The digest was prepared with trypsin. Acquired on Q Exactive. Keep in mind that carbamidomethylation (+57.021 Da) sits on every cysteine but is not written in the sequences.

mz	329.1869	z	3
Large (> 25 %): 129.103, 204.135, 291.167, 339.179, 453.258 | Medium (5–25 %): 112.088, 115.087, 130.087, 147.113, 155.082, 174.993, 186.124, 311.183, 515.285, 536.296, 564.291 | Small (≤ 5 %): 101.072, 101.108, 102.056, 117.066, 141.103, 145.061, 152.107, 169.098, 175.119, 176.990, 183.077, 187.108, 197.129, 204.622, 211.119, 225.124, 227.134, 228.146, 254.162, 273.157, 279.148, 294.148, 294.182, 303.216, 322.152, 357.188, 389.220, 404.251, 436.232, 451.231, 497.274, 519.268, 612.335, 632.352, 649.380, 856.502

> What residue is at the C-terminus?
Lysine (K).

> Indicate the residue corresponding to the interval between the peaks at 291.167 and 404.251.
Gap: 113.084 | Match: leucine or isoleucine (L/I) | Residue mass: 113.084

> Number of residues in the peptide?
9 amino acid residues.

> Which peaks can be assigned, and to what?
imm Q 101.072, imm K 101.108, a1 102.056, imm R-NH3 112.088, int. SG-CO 117.066, y1-H2O 129.103, y1-NH3 130.087, int. SG 145.061, y1 147.113, b2-H2O 183.077, y2-H2O 186.124, y2-NH3 187.108, y2 204.135, int. AR 228.146, int. RP 254.162, y3-H2O 273.157, y3 291.167, b3-H2O 339.179, b3 357.188, y4 404.251, b4-H2O 436.232, int. ARPQ 453.258, y5-NH3 515.285, b5-H2O 564.291, y6-NH3 612.335, y8 856.502

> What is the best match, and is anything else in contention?
EARPQLSGK - firm, 99%

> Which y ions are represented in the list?
y1, y2, y3, y4 and y8.

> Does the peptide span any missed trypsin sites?
None.